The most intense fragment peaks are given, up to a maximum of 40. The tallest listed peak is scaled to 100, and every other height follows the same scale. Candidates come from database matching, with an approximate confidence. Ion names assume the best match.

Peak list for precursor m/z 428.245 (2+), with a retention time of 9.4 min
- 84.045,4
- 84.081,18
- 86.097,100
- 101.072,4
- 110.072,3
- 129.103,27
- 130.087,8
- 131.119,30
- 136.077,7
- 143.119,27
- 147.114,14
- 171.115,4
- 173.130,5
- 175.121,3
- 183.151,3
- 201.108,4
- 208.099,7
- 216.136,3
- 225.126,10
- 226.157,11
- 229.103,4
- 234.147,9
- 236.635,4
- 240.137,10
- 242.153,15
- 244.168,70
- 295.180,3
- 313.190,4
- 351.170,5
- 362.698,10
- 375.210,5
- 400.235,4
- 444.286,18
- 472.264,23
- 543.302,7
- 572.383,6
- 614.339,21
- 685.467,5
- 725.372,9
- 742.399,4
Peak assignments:
- 147.114: y1 +K
- 244.168: y2 +P
- 375.210: y3 +M
- 472.264: y4 +P
- 236.635: y4++
- 543.302: y5 +A
- 614.339: y6 +A
- 742.399: y7 +Q
- 242.153: b2 +LQ
- 313.190: b3 +A
- 129.103: y1-H2O
- 130.087: y1-NH3
- 226.157: y2-H2O
- 725.372: y7-NH3
- 225.126: b2-NH3
- 295.180: b3-H2O
- 201.108: PM-CO internal
- 229.103: PM internal
- 240.137: AAP internal
- 84.045: immonium Q-NH3
- 84.081: immonium K-NH3
- 86.097: immonium L/I
- 101.072: immonium Q
Likeliest peptide: LQAAPMPK
Confidence: 99%
Mods: none
Monoisotopic mass: 854.4684 Da
Cleavages seen: 7 of 7
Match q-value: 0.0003
Protein match: Mitochondrial dicarboxylate transporter (DIC1, Q06143)
Order taken from the database: none

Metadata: Taxon: Saccharomyces cerevisiae. Recorded for this sample: method: nano C18 LC, Orbitrap Fusion DDA, label-free. Enzyme: trypsin. MS/MS fragmentation: HCD.